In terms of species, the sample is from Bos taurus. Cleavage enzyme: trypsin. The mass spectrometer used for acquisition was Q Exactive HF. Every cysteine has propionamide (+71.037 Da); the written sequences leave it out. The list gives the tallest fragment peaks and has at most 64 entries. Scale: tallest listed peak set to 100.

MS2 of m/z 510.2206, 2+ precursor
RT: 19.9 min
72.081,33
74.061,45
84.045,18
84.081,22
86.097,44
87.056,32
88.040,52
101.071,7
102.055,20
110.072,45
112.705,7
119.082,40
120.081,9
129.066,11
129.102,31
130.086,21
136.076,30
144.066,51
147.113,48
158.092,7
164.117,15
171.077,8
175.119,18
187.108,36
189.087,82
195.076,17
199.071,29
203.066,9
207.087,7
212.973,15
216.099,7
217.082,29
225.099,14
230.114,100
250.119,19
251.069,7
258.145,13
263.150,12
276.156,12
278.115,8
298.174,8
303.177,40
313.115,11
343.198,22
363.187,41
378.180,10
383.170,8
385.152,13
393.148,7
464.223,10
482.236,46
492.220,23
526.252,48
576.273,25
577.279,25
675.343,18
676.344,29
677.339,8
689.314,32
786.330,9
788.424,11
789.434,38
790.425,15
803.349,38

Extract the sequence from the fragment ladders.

A precursor at m/z 510.2206 with charge 2+ means a neutral mass of 1018.427 Da.

From a start of water plus a proton (19.018), the y ions read from the C-terminal end:
y1 147.113: +128.095 = K
y2 276.156: +129.043 = E
y3 363.187: +87.031 = S
y4 526.252: +163.065 = Y
y5 689.314: +163.062 = Y
y6 803.349: +114.035 = N
From the last y ion to the whole peptide (MH+): 216.08 = a gap that may be D + T, or E + S (this step gives no order)

Reading, N- to C-terminus: [gap 216.08]NYYSEK (unresolved stretches are given as masses).

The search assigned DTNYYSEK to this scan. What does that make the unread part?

216.08 = DT (calculated 216.075)
Whole peptide: calculated 1018.424 Da, measured 1018.427.

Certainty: confident
Peak assignments:
  74.061 T immonium
  84.045 E-H2O immonium
  84.081 K-NH3 immonium
  87.056 N immonium
  88.040 a1
  102.055 E immonium
  129.102 y1-H2O
  130.086 y1-NH3
  136.076 Y immonium
  147.113 y1
  189.087 a2
  199.071 b2-H2O
  217.082 b2
  258.145 y2-H2O
  276.156 y2
  313.115 b3-H2O
  363.187 y3
  526.252 y4
  689.314 y5
  786.330 y6-NH3
  803.349 y6
Probably co-isolated: TQIVSADQR, 2+, precursor 509.27. Ions: y1 175.119, b2 230.114, y2 303.177, b3 343.198, y5 576.273, y6 675.343, y7 788.424